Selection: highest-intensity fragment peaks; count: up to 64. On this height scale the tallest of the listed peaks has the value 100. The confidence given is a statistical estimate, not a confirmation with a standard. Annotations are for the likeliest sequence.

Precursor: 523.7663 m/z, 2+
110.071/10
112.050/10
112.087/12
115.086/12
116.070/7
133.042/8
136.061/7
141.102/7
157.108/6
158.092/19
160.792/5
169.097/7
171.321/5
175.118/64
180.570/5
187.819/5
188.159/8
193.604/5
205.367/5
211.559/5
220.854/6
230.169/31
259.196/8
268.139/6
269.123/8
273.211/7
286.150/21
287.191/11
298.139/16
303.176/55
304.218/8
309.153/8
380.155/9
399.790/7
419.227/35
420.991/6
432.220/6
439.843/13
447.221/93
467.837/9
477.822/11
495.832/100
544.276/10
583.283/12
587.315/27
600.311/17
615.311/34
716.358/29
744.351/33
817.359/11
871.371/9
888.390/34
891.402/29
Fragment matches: 175.118 -> y1 | 303.176 -> y2 | 432.220 -> y3 | 600.311 -> y5 | 287.191 -> b1 | 447.221 -> b2 | 544.276 -> b3 | 615.311 -> b4 | 744.351 -> b5 | 157.108 -> y1-H2O | 158.092 -> y1-NH3 | 286.150 -> y2-NH3 | 583.283 -> y5-NH3 | 259.196 -> a1 | 419.227 -> a2 | 587.315 -> a4 | 716.358 -> a5 | 141.102 -> int. PA-CO | 169.097 -> int. PA | 298.139 -> int. PAE | 112.087 -> R-NH3 immonium | 133.042 -> C(cam) immonium | 230.169 -> intact tag
Proposed peptide: (+229.16)-GC(+57.02)PAEQR
Estimated confidence: 0.99
Mods: a TMT 6/10/11-plex tag on the N-terminus and carbamidomethylation on C2; Molecular formula: C39[13C]4H72N13[15N]O14S; Mass error: +0.3 ppm; Bonds covered: 6 of 6; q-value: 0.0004; From protein: Receptor tyrosine-protein kinase erbB-2 (ERBB2, P04626); Location: 641-647; Organism: Homo sapiens; Neutral mass: 1045.518 Da; Order taken from the database: none

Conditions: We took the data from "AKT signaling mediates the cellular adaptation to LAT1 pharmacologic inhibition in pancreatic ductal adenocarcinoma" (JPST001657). Organism: Homo sapiens. Recorded for this sample: strain: MIA PaCa-2; material: cells. Proteins were subjected to digestion with trypsin. Measurements were performed with Q Exactive as the instrument.